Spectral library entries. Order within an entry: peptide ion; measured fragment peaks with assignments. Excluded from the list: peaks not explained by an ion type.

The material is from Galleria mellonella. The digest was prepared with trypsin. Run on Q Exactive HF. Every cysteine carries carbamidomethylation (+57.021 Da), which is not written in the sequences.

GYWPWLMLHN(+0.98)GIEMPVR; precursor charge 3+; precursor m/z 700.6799
> [217.137:0.096] (internal LM-CO)
> [221.092:0.123] (b2)
> [245.132:0.117] (internal LM)
> [253.094:0.116] (internal HN(+0.98))
> [256.145:0.486] (internal WP-CO)
> [272.176:0.157] (internal WL-CO)
> [284.140:0.949] (internal WP)
> [300.172:0.149] (internal WL)
> [354.215:0.144] (y3-NH3)
> [371.241:0.334] (y3)
> [397.225:0.692] (internal PWL)
> [407.173:0.070] (b3)
> [502.282:0.468] (y4)
> [527.264:0.322] (y9 2+)
> [528.264:0.349] (internal PWLM)
> [565.288:0.073] (y14 3+)
> [565.627:0.121] (y14 3+ M+1)
> [583.806:0.113] (y10 2+)
> [631.326:0.304] (y5)
> [641.349:0.152] (internal PWLML)
> [649.328:0.211] (y11 2+)
> [705.867:0.363] (y12 2+)
> [744.410:0.121] (y6)
> [798.906:0.332] (y13 2+)
> [801.430:0.908] (y7)
> [847.436:0.495] (y14 2+)
> [847.933:0.677] (y14 2+ M+1)
> [916.459:0.924] (y8)
> [931.963:0.105] (y15-NH3 2+)
> [1053.519:1.000] (y9)
> [1166.603:0.484] (y10)
> [1297.641:0.504] (y11)
> [1410.740:0.234] (y12)
Posterior probability: 99%

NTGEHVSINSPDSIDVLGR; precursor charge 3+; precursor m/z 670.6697
> [200.140:1.000] (internal IN-CO)
> [213.087:0.178] (internal PD)
> [216.099:0.172] (b2)
> [228.135:0.337] (internal IN)
> [232.141:0.133] (y2)
> [267.110:0.109] (internal EH)
> [282.110:0.150] (internal SPD-H2O)
> [300.120:0.192] (internal SPD)
> [324.133:0.100] (internal GEH)
> [345.225:0.250] (y3)
> [444.292:0.521] (y4)
> [486.265:0.303] (y9 2+)
> [528.231:0.093] (internal PDSID)
> [539.225:0.189] (b5)
> [559.321:0.986] (y5)
> [621.267:0.119] (b6-NH3)
> [638.285:0.355] (b6)
> [672.409:0.453] (y6)
> [725.323:0.226] (b7)
> [759.440:0.596] (y7)
> [820.394:0.226] (b8-H2O)
> [838.411:0.193] (b8)
> [856.459:0.104] (y8-H2O)
> [874.468:0.614] (y8)
> [952.444:0.252] (b9)
> [971.521:0.792] (y9)
> [1021.465:0.155] (b10-H2O)
> [1039.480:0.212] (b10)
> [1058.545:0.094] (y10)
Posterior probability: 99%